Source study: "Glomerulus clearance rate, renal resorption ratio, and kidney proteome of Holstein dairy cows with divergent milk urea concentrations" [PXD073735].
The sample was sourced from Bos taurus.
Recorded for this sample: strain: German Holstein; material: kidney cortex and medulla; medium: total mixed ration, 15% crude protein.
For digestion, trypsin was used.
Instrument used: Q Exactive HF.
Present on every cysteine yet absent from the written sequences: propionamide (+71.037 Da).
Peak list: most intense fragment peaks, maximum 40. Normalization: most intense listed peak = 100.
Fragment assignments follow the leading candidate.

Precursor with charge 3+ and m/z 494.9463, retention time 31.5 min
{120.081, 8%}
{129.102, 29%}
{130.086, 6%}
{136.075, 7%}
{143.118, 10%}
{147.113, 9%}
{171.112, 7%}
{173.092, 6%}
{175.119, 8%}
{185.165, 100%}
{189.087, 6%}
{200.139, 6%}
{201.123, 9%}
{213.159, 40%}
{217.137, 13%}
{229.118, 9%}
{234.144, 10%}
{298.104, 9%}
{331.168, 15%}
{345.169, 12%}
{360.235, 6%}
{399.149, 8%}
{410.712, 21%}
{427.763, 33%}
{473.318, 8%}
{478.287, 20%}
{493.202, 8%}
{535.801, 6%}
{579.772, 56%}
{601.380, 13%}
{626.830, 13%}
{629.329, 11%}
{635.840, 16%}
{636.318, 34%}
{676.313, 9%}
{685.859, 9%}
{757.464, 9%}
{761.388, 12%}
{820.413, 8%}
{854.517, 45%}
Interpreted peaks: 147.113 y1 | 360.235 y3 | 473.318 y4 | 601.380 y5 | 757.464 y7 | 854.517 y8 | 427.763 y8++ | 478.287 y9++ | 535.801 y10++ | 635.840 y12++ | 213.159 b2 | 129.102 y1-H2O | 130.086 y1-NH3 | 626.830 y12-H2O++ | 185.165 a2 | 143.118 internal IG-CO | 171.112 internal IG | 201.123 internal VE-CO | 229.118 internal VE
Peptide call: IVEADTPGVQIGRK
ID confidence: 99%
Modifications: none
Elemental formula: C64H111N19O21
Monoisotopic mass: 1481.8202 Da
Share of listed intensity explained: 59%
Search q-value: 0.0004
Taxon: Bos taurus